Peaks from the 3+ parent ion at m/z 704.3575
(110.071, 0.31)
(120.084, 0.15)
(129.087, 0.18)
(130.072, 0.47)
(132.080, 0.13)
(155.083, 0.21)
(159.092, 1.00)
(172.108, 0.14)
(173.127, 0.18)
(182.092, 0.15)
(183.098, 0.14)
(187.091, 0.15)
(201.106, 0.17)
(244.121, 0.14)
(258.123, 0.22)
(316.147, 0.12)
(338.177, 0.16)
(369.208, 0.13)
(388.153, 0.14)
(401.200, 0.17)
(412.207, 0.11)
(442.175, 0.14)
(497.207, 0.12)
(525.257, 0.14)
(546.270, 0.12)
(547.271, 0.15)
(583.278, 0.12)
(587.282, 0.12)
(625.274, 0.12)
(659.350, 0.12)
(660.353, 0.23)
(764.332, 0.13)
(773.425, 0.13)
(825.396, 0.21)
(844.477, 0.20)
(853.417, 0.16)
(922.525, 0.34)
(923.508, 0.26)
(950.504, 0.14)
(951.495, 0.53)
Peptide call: QAAWWAEHVEDTALAATLK
Confidence: tentative
Next best: none close
Neutral mass: 2110.051 Da
Fragment annotation:
mz,ion
110.071,imm H
159.092,imm W
172.108,a2
182.092,b2-H2O

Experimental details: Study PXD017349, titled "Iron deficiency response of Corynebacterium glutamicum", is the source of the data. Species sampled: Corynebacterium glutamicum ATCC 13032. Conditions of this sample: strain: ATCC 13032; genotype: wild type; material: cells; medium: glucose minimal medium; time: late exponential phase; treatment: regular iron; dose: 36 µM iron. Protease for the digest: trypsin. The instrument used was TripleTOF 6600.